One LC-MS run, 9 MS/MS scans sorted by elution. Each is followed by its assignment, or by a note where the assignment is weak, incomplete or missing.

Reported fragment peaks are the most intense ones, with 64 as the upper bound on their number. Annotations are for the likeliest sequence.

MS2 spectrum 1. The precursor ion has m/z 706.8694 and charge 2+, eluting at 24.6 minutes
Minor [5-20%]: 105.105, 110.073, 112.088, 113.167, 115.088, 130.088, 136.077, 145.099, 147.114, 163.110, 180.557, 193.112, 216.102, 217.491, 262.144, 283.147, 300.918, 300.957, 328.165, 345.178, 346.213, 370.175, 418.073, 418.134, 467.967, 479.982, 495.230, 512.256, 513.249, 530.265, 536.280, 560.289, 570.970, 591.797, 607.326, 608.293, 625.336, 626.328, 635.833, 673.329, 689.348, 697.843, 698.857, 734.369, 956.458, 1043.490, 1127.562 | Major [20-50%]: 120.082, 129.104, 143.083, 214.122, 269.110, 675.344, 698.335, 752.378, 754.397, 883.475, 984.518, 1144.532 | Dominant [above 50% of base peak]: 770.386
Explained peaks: 110.073 is imm. H; 115.088 is a2; 129.104 is y1-H2O; 130.088 is y1-NH3; 143.083 is b2; 147.114 is y1; 214.122 is b3; 216.102 is int. NT; 328.165 is b4; 346.213 is y4; 512.256 is b6-H2O; 530.265 is b6; 591.797 is y12-NH3^2+; 625.336 is b7-H2O; 626.328 is b7-NH3; 635.833 is y13^2+; 673.329 is y7; 752.378 is y8-H2O; 770.386 is y8; 883.475 is y9; 984.518 is y10
Sequence: AAANTTLPH(ox)SSGAAK [low]; alternatively AAANTTLP(ox)HSSGAAK [very low]
The site of the modification is ambiguous.

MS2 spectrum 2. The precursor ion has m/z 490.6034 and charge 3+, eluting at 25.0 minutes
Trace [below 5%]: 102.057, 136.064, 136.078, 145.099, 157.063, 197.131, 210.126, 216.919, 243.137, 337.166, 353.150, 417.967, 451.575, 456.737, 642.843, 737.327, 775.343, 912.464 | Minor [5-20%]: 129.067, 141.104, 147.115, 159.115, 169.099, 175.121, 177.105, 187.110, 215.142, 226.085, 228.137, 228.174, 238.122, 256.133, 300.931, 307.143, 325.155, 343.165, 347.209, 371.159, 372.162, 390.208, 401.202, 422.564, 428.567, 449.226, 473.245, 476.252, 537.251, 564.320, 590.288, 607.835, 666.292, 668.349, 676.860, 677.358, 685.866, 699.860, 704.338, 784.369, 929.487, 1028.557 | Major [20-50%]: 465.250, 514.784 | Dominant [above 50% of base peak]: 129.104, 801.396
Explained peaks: 102.057 is imm. E; 129.067 is int. SS(-h2o)-CO; 157.063 is int. SS(-h2o); 159.115 is a2; 169.099 is b2-H2O; 175.121 is y1; 187.110 is b2; 228.137 is a3; 228.174 is int. VK; 238.122 is b3-H2O; 256.133 is b3; 325.155 is b4-H2O; 343.165 is b4; 347.209 is y3; 401.202 is y7^2+; 428.567 is y12^3+; 456.737 is y8-NH3^2+; 465.250 is y8^2+; 476.252 is y4; 514.784 is y9^2+; 564.320 is y10^2+; 607.835 is y11^2+; 676.860 is y13-H2O^2+; 677.358 is y13-H2O^2+ iso1; 685.866 is y13^2+; 704.338 is y6; 784.369 is y7-NH3; 801.396 is y7; 912.464 is y8-NH3; 929.487 is y8; 1028.557 is y9
Sequence: VSS(-h2o)SVVKPNNEATR [medium]; alternatively VS(-h2o)SSVVKPNNEATR [very low]
The site of the modification is ambiguous.

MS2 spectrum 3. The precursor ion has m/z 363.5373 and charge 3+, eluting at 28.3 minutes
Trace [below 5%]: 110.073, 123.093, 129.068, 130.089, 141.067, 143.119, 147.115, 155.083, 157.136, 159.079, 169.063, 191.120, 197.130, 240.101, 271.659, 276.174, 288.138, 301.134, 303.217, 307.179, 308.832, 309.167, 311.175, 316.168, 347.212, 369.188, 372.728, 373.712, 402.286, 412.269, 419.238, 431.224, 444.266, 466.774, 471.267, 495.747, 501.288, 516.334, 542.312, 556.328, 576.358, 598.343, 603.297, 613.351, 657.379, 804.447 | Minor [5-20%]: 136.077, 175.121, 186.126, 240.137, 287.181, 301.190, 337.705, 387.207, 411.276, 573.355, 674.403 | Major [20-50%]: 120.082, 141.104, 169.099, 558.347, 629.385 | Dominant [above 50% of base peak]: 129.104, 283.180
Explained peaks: 120.082 is imm. F; 175.121 is y1; 287.181 is y5^2+; 288.138 is a3; 303.217 is y2; 337.705 is y6^2+; 402.286 is y3; 471.267 is y9^2+; 516.334 is y4; 556.328 is y5-NH3; 573.355 is y5; 657.379 is y6-NH3; 674.403 is y6
Sequence: FN(-nh3)AVTGNVKR [medium]

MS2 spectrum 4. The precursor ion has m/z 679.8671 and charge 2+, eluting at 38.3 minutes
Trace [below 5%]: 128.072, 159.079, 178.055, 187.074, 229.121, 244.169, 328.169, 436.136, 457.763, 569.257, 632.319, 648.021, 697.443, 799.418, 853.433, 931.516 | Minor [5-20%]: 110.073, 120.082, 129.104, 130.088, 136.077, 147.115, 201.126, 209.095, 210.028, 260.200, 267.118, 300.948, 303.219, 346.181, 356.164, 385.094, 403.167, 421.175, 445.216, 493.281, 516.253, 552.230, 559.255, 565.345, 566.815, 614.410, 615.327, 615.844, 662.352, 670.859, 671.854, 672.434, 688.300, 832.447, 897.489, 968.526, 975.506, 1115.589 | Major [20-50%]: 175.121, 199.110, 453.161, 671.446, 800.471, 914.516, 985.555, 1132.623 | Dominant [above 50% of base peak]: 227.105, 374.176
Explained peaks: 120.082 is imm. F; 128.072 is a1; 159.079 is int. EG-CO; 175.121 is y1; 187.074 is int. EG; 199.110 is a2; 209.095 is b2-H2O; 227.105 is b2; 303.219 is y2; 346.181 is a3; 356.164 is b3-H2O; 374.176 is b3; 445.216 is b4; 457.763 is y8^2+; 493.281 is y9^2+; 559.255 is b5; 566.815 is y10^2+; 614.410 is y5; 670.859 is p-H2O^2+; 688.300 is b6; 800.471 is y7; 897.489 is y8-NH3; 914.516 is y8; 968.526 is y9-NH3; 985.555 is y9; 1115.589 is y10-NH3; 1132.623 is y10
Sequence: (+26)-EAFANEGPTLKR [fairly high]
Mods: an acetaldehyde adduct on the N-terminus

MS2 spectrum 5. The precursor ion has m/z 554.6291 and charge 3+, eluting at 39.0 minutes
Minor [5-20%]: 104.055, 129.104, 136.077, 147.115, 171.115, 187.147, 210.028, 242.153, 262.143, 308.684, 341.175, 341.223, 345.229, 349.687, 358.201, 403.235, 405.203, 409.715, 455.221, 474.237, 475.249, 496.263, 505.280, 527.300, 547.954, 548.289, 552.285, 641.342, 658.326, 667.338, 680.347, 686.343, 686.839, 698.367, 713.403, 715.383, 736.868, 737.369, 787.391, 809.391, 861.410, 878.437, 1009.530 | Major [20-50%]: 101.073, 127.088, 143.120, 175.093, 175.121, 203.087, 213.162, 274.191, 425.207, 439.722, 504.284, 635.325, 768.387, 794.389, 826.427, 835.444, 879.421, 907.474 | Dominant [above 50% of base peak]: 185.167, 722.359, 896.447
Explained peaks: 101.073 is imm. Q; 104.055 is imm. M; 127.088 is b2-NH3^2+; 175.121 is y1; 341.175 is b6-NH3^2+; 349.687 is b6^2+; 403.235 is y3; 405.203 is b7-NH3^2+; 409.715 is y7-NH3^2+; 504.284 is y4; 527.300 is b4; 548.289 is p-H2O^3+; 635.325 is y5; 641.342 is b5; 698.367 is b6; 722.359 is y6; 826.427 is b7; 835.444 is y7
Sequence: LREQNGQLSMTLDR picked at isotope +1 [high]
Mods: none
Elemental formula: C67H117N23O24S

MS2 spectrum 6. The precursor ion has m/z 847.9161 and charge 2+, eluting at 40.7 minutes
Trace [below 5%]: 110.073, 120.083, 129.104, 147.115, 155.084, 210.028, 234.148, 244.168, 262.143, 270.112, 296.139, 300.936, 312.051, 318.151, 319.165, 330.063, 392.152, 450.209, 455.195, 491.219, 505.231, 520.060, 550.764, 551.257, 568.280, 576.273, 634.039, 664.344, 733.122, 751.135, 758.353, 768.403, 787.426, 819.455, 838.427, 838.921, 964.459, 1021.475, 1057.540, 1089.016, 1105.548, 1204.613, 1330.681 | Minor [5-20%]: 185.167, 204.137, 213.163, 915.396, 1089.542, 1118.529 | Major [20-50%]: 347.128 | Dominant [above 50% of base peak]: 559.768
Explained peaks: 120.083 is imm. F; 129.104 is y1-H2O; 147.115 is y1; 234.148 is y2; 392.152 is b3; 491.219 is b4; 838.921 is p-H2O^2+; 1105.548 is y10; 1204.613 is y11
Sequence: FEDVVDGVEVKN(deam)ESK [low]

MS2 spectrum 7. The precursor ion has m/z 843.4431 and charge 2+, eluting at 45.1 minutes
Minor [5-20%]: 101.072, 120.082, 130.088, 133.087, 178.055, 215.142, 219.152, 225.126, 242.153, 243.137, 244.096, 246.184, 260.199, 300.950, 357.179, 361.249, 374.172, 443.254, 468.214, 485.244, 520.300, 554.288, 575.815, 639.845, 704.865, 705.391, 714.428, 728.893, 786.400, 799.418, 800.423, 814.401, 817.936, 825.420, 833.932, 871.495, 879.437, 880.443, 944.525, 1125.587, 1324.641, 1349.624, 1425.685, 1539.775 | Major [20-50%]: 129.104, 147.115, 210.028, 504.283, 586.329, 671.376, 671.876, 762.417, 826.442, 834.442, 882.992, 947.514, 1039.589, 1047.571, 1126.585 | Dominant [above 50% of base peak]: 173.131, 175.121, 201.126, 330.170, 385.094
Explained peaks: 101.072 is imm. Q; 129.104 is y1-H2O; 130.088 is y1-NH3; 147.115 is y1; 201.126 is a2; 260.199 is y2; 361.249 is y3; 671.376 is y11^2+; 671.876 is y11^2+ iso1; 728.893 is y12^2+; 786.400 is y13^2+; 814.401 is b6; 833.932 is p-H2O^2+; 834.442 is p-NH3^2+; 871.495 is y8; 1324.641 is b11; 1425.685 is b12
Sequence: IDDQRWPNGLETIK picked at isotope +1 [high]
Mods: none
Elemental formula: C74H117N21O24

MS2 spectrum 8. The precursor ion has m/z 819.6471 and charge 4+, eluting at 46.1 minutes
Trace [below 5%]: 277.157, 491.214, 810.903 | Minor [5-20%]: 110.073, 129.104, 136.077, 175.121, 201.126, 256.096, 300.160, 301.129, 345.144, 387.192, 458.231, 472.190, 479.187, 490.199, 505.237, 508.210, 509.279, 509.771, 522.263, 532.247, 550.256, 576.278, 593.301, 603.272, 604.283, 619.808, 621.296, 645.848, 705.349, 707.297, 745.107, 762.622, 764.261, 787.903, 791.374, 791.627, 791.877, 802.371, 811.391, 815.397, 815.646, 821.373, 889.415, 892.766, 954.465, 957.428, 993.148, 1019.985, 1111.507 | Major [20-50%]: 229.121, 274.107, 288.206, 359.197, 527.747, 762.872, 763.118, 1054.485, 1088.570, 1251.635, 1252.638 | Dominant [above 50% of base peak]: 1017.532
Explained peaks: 110.073 is imm. H; 136.077 is imm. Y; 175.121 is y1; 201.126 is a2; 229.121 is b2; 300.160 is b3; 458.231 is int. TELN; 527.747 is y9^2+; 619.808 is y11^2+; 705.349 is y6; 762.622 is y28^4+; 762.872 is y28^4+ iso1; 763.118 is y28^4+ iso2; 791.374 is y29^4+; 791.627 is y29^4+ iso1; 791.877 is y29^4+ iso2; 815.397 is p-NH3^4+; 815.646 is p-NH3^4+ iso1; 889.415 is y16^2+; 892.766 is y24^3+; 954.465 is y26^3+; 957.428 is y8; 1054.485 is y9
Sequence: LDAN(deam)GKPTTELNDKGGYFDLAPHDMGENVR [low]; alternatively LDANGKPTTELN(deam)DKGGYFDLAPHDMGENVR [very low]
The site of the modification is ambiguous.

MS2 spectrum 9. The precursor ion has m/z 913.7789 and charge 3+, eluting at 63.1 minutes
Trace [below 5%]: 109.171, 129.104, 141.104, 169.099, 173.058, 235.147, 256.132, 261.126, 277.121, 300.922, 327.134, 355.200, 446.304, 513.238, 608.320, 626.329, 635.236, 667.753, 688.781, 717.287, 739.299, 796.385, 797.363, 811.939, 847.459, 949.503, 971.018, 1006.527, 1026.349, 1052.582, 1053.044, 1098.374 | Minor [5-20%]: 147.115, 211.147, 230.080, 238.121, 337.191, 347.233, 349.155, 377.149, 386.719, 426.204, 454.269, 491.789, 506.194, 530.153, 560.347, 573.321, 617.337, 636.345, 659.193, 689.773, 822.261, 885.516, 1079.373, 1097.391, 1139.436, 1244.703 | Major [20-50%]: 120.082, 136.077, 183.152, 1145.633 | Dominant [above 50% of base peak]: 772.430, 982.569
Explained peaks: 120.082 is imm. F; 129.104 is y1-H2O; 136.077 is imm. Y; 141.104 is int. AP-CO; 147.115 is y1; 169.099 is int. AP; 173.058 is b2; 183.152 is int. PI-CO; 211.147 is int. PI; 230.080 is b3; 238.121 is int. PAS-H2O; 256.132 is int. PAS; 261.126 is int. YP; 277.121 is int. FE; 327.134 is int. PDN; 347.233 is y3; 349.155 is a4; 355.200 is int. PASV; 377.149 is b4; 386.719 is y7^2+; 426.204 is int. PDNV; 446.304 is y4; 454.269 is int. PASVV; 491.789 is y9^2+; 506.194 is b5; 513.238 is int. PDNVS; 560.347 is y5; 573.321 is y10^2+; 617.337 is int. PASVVY; 636.345 is int. PIPDNV; 659.193 is b6; 772.430 is y7; 822.261 is b7; 885.516 is y8; 982.569 is y9; 1145.633 is y10; 1244.703 is y11
Sequence: DGGFEEYFTAPASVVYPIPDNVSLK, carrying an aluminium ion in place of three protons (+23.958 Da) at an undetermined site [fairly high]

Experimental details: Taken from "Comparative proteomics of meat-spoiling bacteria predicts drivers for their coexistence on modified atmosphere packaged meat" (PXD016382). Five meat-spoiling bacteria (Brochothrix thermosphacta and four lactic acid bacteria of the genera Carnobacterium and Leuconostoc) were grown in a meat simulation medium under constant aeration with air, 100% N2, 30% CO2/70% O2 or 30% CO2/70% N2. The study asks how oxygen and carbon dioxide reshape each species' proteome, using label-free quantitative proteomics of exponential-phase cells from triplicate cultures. Digestion of the proteins employed trypsin. Precursors were fragmented using HCD; instrument: Q Exactive HF-X.